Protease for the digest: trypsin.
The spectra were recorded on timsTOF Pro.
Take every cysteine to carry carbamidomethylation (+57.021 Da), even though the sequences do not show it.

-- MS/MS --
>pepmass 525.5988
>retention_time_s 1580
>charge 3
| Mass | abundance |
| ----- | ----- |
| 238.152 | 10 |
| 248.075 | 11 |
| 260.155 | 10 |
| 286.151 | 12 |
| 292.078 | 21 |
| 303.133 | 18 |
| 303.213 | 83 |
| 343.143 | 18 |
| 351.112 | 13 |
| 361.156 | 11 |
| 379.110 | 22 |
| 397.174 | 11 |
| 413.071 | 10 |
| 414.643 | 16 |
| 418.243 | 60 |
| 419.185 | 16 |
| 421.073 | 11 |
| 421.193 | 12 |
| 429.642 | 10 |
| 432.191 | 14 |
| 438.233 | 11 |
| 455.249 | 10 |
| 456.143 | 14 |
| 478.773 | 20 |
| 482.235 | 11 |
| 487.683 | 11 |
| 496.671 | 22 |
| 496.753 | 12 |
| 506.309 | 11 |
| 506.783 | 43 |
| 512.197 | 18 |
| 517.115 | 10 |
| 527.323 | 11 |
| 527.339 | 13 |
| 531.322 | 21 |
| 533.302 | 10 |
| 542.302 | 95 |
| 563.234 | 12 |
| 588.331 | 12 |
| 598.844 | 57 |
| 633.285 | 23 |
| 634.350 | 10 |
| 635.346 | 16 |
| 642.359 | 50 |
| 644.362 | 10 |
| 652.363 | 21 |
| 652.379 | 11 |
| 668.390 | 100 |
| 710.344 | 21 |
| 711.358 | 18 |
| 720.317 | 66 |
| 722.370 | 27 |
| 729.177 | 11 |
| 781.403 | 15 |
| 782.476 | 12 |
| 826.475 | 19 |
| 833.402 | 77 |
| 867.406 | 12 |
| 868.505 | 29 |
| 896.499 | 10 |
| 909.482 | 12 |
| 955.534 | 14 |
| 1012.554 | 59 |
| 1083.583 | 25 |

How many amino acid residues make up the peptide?
The peptide has 14 residues.

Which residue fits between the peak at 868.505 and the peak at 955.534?
Gap 87.029: serine (S), residue mass 87.032.

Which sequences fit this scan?
1) MCSLAGSSIHIDKR | high

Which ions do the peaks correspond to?
y2 303.213, y3 418.243, y4 531.322, y5 668.390, y7 868.505, y8 955.534, y9 1012.554, y9(2+) 506.783, y10 1083.583, y10(2+) 542.302, y11(2+) 598.844, y12(2+) 642.359, y13(2+) 722.370, b2 292.078, b3 379.110, b5 563.234, y10-18(2+) 533.302, a3 351.112, internal-AGSS 303.133, internal-CSL-18 343.143, internal-CSL 361.156, internal-CSLA 432.191

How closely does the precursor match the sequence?
Error +2.6 ppm vs. calculated m/z 525.5974.